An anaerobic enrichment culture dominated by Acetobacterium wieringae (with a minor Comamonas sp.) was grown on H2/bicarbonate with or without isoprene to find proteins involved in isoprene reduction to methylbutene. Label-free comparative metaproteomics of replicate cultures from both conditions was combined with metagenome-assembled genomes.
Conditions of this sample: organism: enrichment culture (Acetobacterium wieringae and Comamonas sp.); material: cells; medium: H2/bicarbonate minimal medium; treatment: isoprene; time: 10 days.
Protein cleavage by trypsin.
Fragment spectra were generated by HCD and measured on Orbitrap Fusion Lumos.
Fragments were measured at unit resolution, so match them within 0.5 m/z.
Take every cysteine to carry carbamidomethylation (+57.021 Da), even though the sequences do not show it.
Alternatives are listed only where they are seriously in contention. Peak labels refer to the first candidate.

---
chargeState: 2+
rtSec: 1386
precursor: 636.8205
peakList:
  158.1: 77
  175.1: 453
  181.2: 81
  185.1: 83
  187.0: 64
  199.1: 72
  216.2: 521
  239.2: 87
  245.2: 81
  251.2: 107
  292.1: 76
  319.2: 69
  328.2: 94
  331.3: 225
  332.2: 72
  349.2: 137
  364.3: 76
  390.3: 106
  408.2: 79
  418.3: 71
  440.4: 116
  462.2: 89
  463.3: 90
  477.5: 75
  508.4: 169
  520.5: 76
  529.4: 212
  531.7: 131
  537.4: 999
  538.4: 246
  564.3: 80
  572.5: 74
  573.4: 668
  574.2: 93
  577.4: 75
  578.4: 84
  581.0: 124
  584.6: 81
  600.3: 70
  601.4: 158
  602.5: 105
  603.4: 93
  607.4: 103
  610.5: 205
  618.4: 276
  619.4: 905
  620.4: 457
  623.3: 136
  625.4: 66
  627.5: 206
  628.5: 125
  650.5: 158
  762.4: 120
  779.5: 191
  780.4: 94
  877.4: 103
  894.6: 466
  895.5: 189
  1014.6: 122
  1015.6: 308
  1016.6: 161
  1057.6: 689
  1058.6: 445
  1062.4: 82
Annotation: y1 at 175.1 | y3 at 440.4 | y4 at 537.4 | y5 at 650.5 | y6 at 779.5 | y6(2+) at 390.3 | y7 at 894.6 | y8 at 1057.6 | y8(2+) at 529.4 | b2 at 216.2 | b5 at 623.3 | y1-NH3 at 158.1 | y6-NH3 at 762.4 | b2-NH3 at 199.1 | y4 iso1 at 538.4 | y6 iso1 at 780.4 | y7 iso1 at 895.5 | y8 iso1 at 1058.6
Interpretation: SQYDEIPHKR
Certainty: 99%
PTMs: none
Molecular formula: C55H85N17O18
Mass error: +0.5 ppm
Share of listed intensity explained: 44%